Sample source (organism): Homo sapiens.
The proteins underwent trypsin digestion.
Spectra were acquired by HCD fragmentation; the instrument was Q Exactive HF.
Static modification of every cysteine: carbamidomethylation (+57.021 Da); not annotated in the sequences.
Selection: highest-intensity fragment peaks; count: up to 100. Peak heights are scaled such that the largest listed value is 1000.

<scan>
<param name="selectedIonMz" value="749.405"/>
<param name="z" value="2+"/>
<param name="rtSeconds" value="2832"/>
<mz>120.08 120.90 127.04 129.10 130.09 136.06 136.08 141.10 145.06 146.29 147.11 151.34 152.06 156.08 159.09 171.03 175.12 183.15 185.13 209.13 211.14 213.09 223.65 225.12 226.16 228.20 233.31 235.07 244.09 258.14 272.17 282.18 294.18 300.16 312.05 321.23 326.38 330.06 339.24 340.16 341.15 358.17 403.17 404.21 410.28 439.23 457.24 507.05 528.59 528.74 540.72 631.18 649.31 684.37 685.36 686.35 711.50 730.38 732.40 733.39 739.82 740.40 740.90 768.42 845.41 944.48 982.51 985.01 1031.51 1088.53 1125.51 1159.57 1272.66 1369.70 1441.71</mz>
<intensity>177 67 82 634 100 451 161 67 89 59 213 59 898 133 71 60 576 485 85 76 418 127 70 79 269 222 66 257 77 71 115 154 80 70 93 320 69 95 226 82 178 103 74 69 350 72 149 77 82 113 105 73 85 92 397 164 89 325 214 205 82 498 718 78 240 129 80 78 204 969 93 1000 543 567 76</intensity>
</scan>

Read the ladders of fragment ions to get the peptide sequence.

With a charge of 2+, the precursor at m/z 749.405 amounts to 1496.795 Da as a neutral molecule.

y ions: C-terminus first, starting mass water plus a proton (19.018):
y1 175.12: +156.10 = R
y 730.38: +555.26 = a stretch of undetermined residues
y 845.41: +115.03 = D
y 944.48: +99.07 = V
y 1031.51: +87.03 = S
y 1088.53: +57.02 = G
y 1159.57: +71.04 = A
y 1272.66: +113.09 = L/I
y 1369.70: +97.04 = P
MH+ exceeds the last y ion by 128.10, corresponding to K

b series read N-terminus first; origin at a proton (1.007):
b2 226.16: +225.15 = a gap that fits K + P (order open)
b3 339.24: +113.08 = L/I
b4 410.28: +71.04 = A
b 768.42: +358.14 = a stretch of undetermined residues

Together the steps give KPLAGSVD{555.26}R, with each open stretch written as its mass. L is written for L/I.

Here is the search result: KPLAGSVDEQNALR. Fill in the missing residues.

- EQNAL: calculated 555.265, observed 555.26
The whole peptide comes to 1496.795 Da, against 1496.795 measured.

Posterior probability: 99%
Labelled peaks:
  175.12 y(1)+ +R
  730.38 y(6)+
  845.41 y(7)+ +D
  944.48 y(8)+ +V
  1031.51 y(9)+ +S
  1088.53 y(10)+ +G
  1159.57 y(11)+ +A
  1272.66 y(12)+ +L
  1369.70 y(13)+ +P
  685.36 y(13)++
  226.16 b(2)+ +KP
  339.24 b(3)+ +L
  410.28 b(4)+ +A
  768.42 b(8)+
  209.13 b(2)-NH3+
  321.23 b(3)-H2O+
  740.40 prec-H2O++
  740.90 prec-NH3++
  145.06 int(GS)
  183.15 int(PL-CO)
  185.13 int(LA)
  211.14 int(PL)
  282.18 int(PLA)